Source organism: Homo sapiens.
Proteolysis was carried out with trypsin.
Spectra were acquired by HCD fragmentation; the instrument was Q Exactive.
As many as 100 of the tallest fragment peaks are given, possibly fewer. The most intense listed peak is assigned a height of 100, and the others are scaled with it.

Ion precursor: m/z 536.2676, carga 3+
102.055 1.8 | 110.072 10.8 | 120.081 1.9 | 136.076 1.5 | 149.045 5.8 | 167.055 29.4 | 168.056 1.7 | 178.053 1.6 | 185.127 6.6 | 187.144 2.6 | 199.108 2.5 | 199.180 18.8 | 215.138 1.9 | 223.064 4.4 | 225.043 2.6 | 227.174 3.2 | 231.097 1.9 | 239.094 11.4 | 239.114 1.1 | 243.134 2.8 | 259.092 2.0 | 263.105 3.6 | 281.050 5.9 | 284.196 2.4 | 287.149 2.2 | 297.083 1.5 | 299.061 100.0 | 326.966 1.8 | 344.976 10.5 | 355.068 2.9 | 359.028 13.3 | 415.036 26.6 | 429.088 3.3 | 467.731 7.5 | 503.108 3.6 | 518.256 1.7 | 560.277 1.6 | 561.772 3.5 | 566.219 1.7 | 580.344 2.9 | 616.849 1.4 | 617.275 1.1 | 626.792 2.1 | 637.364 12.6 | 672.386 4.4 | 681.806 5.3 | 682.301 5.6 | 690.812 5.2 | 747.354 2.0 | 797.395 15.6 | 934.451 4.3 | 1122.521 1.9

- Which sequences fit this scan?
  IIEESTHC[Carbamidomethyl]GPQAVR[Label:13C(6)15N(4)]
Assignment confidence: very strong, 99%

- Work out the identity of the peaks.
  102.055,immonium E
110.072,immonium H
185.127,y1+
199.180,a2+
227.174,b2+
284.196,y2+
467.731,y8++
518.256,y9++
561.772,y10++
580.344,y5+
626.792,b11++
637.364,y6+
681.806,y12-H2O++
682.301,y12-NH3++
690.812,y12++
747.354,y13++
797.395,y7+
934.451,y8+
1122.521,y10+